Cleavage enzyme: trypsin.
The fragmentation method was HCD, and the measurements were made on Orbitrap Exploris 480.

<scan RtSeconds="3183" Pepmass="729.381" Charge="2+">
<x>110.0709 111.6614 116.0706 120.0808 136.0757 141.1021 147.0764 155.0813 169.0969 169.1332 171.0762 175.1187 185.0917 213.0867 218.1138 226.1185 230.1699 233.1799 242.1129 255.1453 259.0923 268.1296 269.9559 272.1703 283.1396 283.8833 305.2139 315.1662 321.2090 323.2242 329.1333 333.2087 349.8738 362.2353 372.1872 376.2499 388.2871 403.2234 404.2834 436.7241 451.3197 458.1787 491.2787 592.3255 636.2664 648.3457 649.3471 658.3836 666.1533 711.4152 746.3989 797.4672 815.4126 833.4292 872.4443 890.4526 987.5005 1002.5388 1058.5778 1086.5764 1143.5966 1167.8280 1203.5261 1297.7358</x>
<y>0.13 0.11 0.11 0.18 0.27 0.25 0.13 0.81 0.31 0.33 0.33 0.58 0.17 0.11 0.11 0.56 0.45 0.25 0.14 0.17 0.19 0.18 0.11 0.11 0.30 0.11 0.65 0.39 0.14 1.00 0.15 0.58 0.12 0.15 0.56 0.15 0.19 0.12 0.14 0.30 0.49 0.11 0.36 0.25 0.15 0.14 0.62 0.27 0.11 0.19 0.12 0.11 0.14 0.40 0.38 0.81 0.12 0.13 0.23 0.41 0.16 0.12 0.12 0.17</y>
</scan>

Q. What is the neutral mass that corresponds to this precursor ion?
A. By the relation M = (m/z − 1.00728) × 2, M is 1456.747 Da.

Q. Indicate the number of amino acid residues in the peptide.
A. Its length is 14 residues.

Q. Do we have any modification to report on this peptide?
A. Yes. The peptide carries the following: a TMTpro tag on the N-terminus.

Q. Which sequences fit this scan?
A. [TMTpro]-GETGPSGPVGPAGA
Match confidence: 99%

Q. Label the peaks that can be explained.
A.
y2+	147.0764
y3+	218.1138
int. GPA	226.1185
int. GPS	242.1129
int. GPAG	283.1396
whole tag	305.2139
y4+	315.1662
b1+	362.2353
y5+	372.1872
b2+	491.2787
b3+	592.3255
b4+	649.3471
b5+	746.3989
b6+	833.4292
b7-H2O+	872.4443
b7+	890.4526
b8+	987.5005
a9+	1058.5778
b9+	1086.5764
b10+	1143.5966

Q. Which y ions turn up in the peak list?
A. y2, y3, y4 and y5.

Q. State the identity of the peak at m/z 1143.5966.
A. What appears at m/z 1143.5966 is b10+, namely the first 10 residues (GETGPSGPVG), charge 1+.

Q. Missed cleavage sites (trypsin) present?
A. Missed sites: 0.